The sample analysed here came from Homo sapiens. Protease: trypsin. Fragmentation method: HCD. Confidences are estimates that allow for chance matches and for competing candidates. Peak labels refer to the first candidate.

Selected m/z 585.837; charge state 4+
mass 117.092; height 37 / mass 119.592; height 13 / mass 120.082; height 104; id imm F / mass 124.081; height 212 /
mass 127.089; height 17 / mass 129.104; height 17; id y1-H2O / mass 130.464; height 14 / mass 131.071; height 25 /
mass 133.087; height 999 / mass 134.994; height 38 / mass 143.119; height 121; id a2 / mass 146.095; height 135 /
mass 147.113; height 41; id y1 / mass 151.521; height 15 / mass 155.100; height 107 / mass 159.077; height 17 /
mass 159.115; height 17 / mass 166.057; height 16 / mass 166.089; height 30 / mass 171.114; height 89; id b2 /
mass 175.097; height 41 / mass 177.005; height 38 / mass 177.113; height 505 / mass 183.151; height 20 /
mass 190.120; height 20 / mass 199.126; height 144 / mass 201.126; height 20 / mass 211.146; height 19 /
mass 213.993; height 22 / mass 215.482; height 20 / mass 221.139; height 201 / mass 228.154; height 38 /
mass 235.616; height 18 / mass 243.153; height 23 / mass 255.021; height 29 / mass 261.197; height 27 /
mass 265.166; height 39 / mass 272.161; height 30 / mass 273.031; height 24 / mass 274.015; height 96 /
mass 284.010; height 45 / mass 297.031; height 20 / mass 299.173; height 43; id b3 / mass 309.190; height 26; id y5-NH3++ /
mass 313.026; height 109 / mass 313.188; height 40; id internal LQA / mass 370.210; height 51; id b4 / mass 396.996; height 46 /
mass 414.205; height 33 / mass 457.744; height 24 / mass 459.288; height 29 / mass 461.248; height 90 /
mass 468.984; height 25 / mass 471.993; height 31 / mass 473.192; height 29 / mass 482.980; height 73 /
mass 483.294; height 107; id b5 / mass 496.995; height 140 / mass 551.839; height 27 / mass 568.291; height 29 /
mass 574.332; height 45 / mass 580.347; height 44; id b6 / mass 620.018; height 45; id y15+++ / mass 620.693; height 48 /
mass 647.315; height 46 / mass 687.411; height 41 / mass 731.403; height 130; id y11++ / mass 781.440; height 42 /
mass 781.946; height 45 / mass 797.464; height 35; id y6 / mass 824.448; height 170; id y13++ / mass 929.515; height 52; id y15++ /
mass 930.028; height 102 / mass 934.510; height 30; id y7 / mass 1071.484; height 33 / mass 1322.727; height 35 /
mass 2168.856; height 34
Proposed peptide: GLQAIPLSVDLWIHYINFLK - 0.99
Mods: none
Formula: C114H174N26O27
Monoisotopic mass: 2339.3042 Da
Matched intensity: 21%
Bonds covered: 10 of 19
Protein match: Pre-mRNA-processing factor 39 (PRPF39, Q86UA1)
Precursor neutral mass: 2339.319 Da
Order not shown by the fragments: G1-L2, S8-V9, D10-I13, Y15-L19